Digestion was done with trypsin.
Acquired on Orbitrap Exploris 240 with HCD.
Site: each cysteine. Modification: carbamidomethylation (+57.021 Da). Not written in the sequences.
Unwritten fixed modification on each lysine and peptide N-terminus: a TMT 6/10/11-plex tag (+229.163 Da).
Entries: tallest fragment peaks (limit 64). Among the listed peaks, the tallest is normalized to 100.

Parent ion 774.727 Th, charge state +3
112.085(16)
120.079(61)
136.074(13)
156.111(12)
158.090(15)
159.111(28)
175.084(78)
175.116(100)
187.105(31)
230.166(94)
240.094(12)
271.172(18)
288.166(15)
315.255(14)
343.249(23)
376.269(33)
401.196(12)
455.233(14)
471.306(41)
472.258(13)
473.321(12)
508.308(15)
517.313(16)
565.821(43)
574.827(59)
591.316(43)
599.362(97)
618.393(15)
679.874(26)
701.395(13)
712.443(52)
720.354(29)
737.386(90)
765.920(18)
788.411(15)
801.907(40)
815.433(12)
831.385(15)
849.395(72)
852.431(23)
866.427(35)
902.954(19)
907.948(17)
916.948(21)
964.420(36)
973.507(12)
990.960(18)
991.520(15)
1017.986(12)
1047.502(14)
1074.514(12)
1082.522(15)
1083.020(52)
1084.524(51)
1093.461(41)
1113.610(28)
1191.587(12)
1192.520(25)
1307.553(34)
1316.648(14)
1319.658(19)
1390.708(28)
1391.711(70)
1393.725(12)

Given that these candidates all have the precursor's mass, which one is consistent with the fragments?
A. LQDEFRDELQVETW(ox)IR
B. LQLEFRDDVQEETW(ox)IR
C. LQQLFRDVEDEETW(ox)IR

Answer: C
Ion matches (b and y): 9 for A, 12 for B and 19 for C.

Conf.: high, 90%
Marked peaks:
175.116 y1+
591.316 y4+
720.354 y5+
849.395 y6+
964.420 y7+
1093.461 y8+
1192.520 y9+
1307.553 y10+
343.249 b1+
471.306 b2+
599.362 b3+
712.443 b4+
508.308 b6++
565.821 b7++
679.874 b9++
737.386 b10++
801.907 b11++
866.427 b12++
916.948 b13++
1017.986 b14++
158.090 y1-NH3+
271.172 y2-NH3+
472.258 y3-H2O+
831.385 y6-H2O+
1113.610 b7-NH3+
907.948 b13-H2O++
315.255 a1+
112.085 immonium R-NH3
120.079 immonium F
230.166 whole tag